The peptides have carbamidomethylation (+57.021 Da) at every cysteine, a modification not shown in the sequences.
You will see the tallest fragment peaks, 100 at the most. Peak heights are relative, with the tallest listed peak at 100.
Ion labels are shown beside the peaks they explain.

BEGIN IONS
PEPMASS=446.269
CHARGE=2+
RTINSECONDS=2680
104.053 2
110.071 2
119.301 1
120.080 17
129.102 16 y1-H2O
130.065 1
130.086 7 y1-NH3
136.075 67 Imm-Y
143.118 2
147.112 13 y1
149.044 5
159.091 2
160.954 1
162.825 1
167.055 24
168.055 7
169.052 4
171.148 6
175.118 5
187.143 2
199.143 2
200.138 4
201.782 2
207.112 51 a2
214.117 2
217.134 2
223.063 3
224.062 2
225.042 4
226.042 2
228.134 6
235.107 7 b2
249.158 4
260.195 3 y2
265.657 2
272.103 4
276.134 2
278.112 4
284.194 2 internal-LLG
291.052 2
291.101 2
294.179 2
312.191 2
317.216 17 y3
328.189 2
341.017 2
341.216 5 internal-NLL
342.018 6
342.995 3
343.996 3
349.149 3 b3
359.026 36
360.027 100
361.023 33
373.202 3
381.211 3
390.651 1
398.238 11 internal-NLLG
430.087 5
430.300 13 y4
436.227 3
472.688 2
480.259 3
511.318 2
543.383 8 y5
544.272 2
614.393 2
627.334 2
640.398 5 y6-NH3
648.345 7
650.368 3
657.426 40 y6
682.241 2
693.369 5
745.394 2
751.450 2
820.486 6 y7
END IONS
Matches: {"AYNLLGIK": "99%"}
PTMs: none | Molecular formula: C42H70N10O11 | Calculated monoisotopic mass: 890.5226 Da | Share of listed intensity explained: 43% | Cleavages seen: 7 of 7 | Order not shown by the fragments: none

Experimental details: The biological source of the sample is Actinia fragacea. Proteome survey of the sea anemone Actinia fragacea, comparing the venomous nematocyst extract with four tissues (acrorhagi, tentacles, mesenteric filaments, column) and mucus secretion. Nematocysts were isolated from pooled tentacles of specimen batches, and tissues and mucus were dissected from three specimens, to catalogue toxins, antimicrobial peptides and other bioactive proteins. Experimental condition: extract: SDT buffer protein extract, trypsin digest. The peptides result from digestion with trypsin. Instrument | Q Exactive HF.